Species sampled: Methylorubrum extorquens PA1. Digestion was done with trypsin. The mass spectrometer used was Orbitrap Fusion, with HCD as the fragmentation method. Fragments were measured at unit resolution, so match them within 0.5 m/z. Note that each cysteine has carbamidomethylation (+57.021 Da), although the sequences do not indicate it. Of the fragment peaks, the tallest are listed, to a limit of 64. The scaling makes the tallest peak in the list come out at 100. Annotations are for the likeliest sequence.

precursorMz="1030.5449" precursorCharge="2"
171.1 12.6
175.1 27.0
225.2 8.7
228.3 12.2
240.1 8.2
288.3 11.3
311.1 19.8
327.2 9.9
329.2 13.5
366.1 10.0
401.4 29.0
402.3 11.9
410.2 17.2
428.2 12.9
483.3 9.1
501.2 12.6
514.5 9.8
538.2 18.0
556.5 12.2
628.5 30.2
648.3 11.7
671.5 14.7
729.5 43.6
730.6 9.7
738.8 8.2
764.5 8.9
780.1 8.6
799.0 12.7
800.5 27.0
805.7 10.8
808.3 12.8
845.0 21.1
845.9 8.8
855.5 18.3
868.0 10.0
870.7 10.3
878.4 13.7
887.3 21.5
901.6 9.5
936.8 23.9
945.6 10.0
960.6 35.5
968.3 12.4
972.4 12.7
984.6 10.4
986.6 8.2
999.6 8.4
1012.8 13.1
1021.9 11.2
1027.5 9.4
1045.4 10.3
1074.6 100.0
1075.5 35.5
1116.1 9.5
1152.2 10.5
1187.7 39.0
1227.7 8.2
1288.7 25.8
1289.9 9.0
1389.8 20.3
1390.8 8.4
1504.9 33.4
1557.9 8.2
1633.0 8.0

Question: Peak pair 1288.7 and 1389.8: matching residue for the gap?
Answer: A difference of 101.1 is observed; it matches threonine (T), residue mass 101.0.

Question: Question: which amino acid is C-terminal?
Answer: The residue is arginine (R).

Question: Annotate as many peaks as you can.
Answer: 1074.6: y10 | 729.5: y7 | 1187.7: y11 | 1075.5: y10 M+1 | 960.6: y9 | 1504.9: y14 | 628.5: y6 | 401.4: y3 | 800.5: y8 | 175.1: y1 | 1288.7: y12 | 1389.8: y13 | 855.5: b9-H2O | 538.2: b6-H2O | 410.2: b5-H2O | 671.5: b7 | 428.2: b5 | 171.1: b2 | 556.5: b6 | 288.3: y2 | 945.6: y18++ | 327.2: b4 | 514.5: y4 | 730.6: y7 M+1 | 1289.9: y12 M+1 | 1390.8: y13 M+1 | 986.6: b10 | 1633.0: y15

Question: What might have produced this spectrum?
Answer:
1. VAVGTQDTTINCATGGLLIR [almost certain, 99%]

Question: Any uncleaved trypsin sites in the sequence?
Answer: None.

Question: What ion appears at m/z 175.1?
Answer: m/z 175.1 is identified as y1, representing the last residue (R), charge 1+.

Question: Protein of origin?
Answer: Putative aliphatic sulfonates-binding protein (TK0001_2368, A0A2N9AP82), residues 36 to 55 (not unique: other genes encoding it, 2).

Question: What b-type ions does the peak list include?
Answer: b2, b4, b5, b6, b7 and b10.